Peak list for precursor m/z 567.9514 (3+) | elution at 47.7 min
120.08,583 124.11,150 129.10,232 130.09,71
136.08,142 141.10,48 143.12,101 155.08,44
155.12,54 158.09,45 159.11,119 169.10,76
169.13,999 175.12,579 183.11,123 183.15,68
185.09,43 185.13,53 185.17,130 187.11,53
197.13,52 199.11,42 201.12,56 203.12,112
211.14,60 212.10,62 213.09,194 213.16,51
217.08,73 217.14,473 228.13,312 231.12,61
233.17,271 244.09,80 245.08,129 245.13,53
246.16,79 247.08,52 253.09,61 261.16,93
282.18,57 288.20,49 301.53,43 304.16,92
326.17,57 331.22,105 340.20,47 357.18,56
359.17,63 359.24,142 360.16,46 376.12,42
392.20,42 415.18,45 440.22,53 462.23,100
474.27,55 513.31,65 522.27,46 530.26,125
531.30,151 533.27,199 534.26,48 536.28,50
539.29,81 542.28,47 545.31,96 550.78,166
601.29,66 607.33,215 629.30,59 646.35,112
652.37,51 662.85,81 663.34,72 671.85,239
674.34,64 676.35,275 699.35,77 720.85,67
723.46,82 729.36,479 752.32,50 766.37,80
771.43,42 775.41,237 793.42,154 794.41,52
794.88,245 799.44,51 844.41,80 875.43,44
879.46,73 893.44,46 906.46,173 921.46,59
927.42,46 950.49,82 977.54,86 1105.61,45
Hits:
#1 LMDELGFLHDAERR	99%
Modified residues: none; Calculated monoisotopic mass: 1700.8304 Da; Precursor mass error: +1.1 ppm; Intensity explained: 35%; Bond coverage: 10 of 13; Order not shown by the fragments: F7-L8, H9-D10, A11-E12
Identified fragments:
- imm(F), 120.08
- y1, 175.12
- y12++, 729.36
- a2, 217.14
- y13++, 794.88
- y11++, 671.85
- y10++, 607.33
- y9++, 550.78
- y4, 531.30
- y13+++, 530.26
- y2, 331.22
- y11-H2O++, 662.85
- y6-NH3, 766.37
- y7-NH3, 879.46
- y11-NH3++, 663.34
- y12-NH3++, 720.85
- y5-NH3, 629.30
- b2, 245.13
- y9-NH3++, 542.28
- b3, 360.16
- y8++, 522.27
- y1-NH3, 158.09
- internal DELG, 415.18
- internal MDE, 376.12
- y6++, 392.20

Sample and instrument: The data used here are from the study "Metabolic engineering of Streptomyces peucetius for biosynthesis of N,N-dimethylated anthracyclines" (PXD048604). The analysed material came from Streptomyces peucetius subsp. caesius. The protease here was trypsin. The mass spectrometer used was Q Exactive HF, with HCD as the fragmentation method.